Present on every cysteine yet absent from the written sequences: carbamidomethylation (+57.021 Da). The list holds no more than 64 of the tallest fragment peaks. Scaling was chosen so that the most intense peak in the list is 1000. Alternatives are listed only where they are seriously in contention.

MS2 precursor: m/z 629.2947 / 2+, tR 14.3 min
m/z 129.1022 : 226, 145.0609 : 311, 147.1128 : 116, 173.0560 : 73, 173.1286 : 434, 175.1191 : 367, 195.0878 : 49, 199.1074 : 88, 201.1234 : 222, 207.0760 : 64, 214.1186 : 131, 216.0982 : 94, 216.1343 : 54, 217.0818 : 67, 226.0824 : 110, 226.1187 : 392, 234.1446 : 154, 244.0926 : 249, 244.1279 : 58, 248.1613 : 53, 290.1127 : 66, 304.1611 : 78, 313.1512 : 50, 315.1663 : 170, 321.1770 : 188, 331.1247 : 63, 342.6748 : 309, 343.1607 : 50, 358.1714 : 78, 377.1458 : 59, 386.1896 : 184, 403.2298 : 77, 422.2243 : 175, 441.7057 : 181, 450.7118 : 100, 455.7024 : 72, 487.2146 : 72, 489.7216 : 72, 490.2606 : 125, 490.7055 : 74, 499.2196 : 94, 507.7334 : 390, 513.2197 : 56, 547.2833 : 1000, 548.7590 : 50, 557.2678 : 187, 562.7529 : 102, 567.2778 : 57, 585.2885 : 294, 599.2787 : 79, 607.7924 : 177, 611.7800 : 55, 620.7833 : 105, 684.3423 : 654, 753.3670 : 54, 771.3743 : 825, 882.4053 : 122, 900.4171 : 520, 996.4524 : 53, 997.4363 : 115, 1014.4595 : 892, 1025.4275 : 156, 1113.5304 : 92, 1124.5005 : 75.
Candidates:
1. [Carbamyl]-TVNESHGSVER - very high, 99%
PTMs: carbamylation on the N-terminus
Molecular formula: C49H80N18O21
Explained intensity: 71%
Protein match: E3 ubiquitin-protein ligase RNF213 (RNF213, Q63HN8)
Neutral mass: 1256.575 Da
Identified fragments:
- y5, 547.2833
- y9, 1014.4595
- y7, 771.3743
- y6, 684.3423
- y8, 900.4171
- b2-H2O, 226.1187
- y9^2+, 507.7334
- y1, 175.1191
- b1, 145.0609
- y6^2+, 342.6748
- int NE, 244.0926
- y10^2+, 557.2678
- y7^2+, 386.1896
- y8-H2O^2+, 441.7057
- int VN, 214.1186
- y4, 490.2606
- y8-H2O, 882.4053
- y9-NH3, 997.4363
- int NE-H2O, 226.0824
- p-NH3^2+, 620.7833
- y8^2+, 450.7118
- int NE-CO, 216.0982
- y9-NH3^2+, 499.2196
- y10, 1113.5304
- y2, 304.1611
- b3, 358.1714
- y3, 403.2298
- b4, 487.2146
- int ES, 217.0818
- int NES, 331.1247
- b2, 244.1279
- a2, 216.1343
- y7-H2O, 753.3670
- y9-H2O, 996.4524
- int VNE, 343.1607
- y10-NH3^2+, 548.7590
- int HG, 195.0878

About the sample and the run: Species: Homo sapiens. The sample: clinical group: histologically normal; time: adult; material: CD4+ T cells; extract: basic reversed-phase peptide fractionation; method: basic reversed-phase fractionation, LTQ Orbitrap Elite; fraction: 01. Proteolysis: trypsin. Fragmentation was done with HCD.